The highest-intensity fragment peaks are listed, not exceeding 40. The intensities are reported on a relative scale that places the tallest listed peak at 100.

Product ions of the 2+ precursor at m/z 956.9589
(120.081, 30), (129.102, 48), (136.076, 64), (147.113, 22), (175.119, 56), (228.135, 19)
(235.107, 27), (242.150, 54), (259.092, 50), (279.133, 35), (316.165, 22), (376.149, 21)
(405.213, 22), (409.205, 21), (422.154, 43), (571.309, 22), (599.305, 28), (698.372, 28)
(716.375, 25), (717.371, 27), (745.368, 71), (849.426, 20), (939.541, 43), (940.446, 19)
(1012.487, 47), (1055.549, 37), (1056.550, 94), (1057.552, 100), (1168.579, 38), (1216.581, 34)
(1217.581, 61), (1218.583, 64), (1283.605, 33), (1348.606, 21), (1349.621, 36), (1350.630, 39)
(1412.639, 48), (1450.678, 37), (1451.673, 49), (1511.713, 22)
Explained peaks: nothing assigned
Likeliest peptide: no peptide assigned

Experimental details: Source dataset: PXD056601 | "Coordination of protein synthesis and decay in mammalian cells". Derived from Mus musculus. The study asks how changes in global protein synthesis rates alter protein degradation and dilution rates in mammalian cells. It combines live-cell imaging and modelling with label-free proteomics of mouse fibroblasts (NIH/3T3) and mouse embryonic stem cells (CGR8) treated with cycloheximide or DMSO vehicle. Digestion was done with trypsin. Tandem mass spectra were obtained on Orbitrap Exploris 480 by means of HCD fragmentation.